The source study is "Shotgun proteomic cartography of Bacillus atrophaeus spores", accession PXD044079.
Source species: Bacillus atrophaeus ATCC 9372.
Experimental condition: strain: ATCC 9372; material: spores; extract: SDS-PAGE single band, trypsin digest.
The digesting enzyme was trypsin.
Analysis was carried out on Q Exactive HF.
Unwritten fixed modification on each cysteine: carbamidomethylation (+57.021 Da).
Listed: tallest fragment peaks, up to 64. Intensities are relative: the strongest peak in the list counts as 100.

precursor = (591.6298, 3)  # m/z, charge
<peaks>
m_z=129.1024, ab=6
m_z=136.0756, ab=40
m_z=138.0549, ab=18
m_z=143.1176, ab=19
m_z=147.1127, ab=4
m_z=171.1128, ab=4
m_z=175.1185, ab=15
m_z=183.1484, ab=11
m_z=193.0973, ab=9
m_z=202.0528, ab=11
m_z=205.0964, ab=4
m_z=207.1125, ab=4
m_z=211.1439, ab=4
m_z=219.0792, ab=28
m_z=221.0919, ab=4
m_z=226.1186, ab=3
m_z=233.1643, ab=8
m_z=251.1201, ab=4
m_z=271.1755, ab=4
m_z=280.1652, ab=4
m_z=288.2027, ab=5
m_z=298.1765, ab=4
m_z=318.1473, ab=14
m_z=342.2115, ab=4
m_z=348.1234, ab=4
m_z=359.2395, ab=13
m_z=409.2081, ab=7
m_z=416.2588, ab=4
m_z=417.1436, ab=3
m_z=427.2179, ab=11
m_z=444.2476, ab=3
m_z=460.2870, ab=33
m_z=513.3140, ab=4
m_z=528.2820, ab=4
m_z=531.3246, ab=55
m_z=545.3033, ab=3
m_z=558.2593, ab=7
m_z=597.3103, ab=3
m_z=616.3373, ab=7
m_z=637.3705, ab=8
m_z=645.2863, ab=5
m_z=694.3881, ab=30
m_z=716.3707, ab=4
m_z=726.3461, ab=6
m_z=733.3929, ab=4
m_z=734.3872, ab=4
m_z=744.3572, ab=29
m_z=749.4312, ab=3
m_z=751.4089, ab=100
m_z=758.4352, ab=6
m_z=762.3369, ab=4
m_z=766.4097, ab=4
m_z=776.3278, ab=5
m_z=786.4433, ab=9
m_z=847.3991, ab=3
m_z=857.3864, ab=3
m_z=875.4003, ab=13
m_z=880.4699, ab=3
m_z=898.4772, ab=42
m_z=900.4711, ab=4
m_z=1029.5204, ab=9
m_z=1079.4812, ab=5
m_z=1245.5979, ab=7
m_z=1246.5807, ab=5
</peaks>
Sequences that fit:
#1 AM(ox)VPLSEMFGYATALR: 99%
Mods: oxidation on M2
Chemical formula: C79H125N19O23S2
Calculated monoisotopic mass: 1771.8637 Da
Error: +2.2 ppm
Intensity explained: 77%
Cleavages seen: 12 of 15
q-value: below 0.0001
Protein match: Elongation factor G (fusA, A0ABN3ZF15)
Residues: 643-658
Protein's organism: Bacillus atrophaeus
Observed mass: 1771.868 Da
Stretches of unproven order: A1-M2, P4-L5, S6-E7
Peak labels:
136.0756	immonium Y
175.1185	y1
183.1484	internal PL-CO
193.0973	internal GY-CO
205.0964	internal FG
211.1439	internal PL
219.0792	b2
221.0919	internal GY
271.1755	y2-NH3
280.1652	internal PLS-H2O
288.2027	y2
298.1765	internal PLS
318.1473	b3
342.2115	y3-NH3
348.1234	internal SEM
359.2395	y3
427.2179	internal PLSE
460.2870	y4
513.3140	y5-H2O
528.2820	b5
531.3246	y5
558.2593	internal PLSEM
597.3103	b6-H2O
694.3881	y6
726.3461	b7-H2O
733.3929	y7-H2O
734.3872	y7-NH3
744.3572	b7
751.4089	y7
847.3991	a8
857.3864	b8-H2O
875.4003	b8
880.4699	y8-H2O
898.4772	y8
1029.5204	y9
1079.4812	b10
1245.5979	y11